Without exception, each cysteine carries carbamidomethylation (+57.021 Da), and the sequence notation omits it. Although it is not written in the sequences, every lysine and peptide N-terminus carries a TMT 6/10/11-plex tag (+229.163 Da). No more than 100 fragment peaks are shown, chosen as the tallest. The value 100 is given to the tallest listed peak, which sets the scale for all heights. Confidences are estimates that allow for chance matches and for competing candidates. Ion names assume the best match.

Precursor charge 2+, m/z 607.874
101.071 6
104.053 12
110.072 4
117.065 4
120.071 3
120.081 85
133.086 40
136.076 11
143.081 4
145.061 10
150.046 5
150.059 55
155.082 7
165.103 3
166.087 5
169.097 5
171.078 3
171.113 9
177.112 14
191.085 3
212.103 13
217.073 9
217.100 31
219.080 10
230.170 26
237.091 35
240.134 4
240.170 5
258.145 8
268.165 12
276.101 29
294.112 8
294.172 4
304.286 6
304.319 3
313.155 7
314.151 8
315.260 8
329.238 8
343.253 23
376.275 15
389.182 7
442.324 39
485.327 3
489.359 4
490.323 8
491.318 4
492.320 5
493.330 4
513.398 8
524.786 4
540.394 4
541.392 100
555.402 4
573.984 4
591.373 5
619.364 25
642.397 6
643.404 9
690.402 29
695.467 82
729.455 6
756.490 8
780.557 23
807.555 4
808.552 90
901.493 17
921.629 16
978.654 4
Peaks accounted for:
150.059 y1
237.091 y2
294.112 y3
343.253 b1
442.324 b2
541.392 b3
695.467 b5
808.552 b6
921.629 b7
978.654 b8
219.080 y2-H2O
276.101 y3-H2O
389.182 y4-H2O
315.260 a1
513.398 a3
780.557 a6
117.065 internal GS-CO
145.061 internal GS
155.082 internal PG
171.113 internal GL
240.134 internal LGS-H2O
258.145 internal LGS
268.165 internal PGL
104.053 Imm-M
230.170 cleaved tag
Match: LVVPGLLGSM, secure, 99%
Mods: only the fixed ones; Monoisotopic mass: 1213.7307 Da; Matched intensity: 58%; Bonds covered: 8 of 9; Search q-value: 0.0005; Organism: Rattus norvegicus; Stretches of unproven order: P4-G5

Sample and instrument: The sample under study is from Rattus norvegicus. Sample conditions: material: adenohypophysis; multiplexed conditions: negative control and GnRH (gonadorelin) treated. Protease: trypsin. The peptide ions were fragmented by HCD; the mass spectrometer was Q Exactive HF.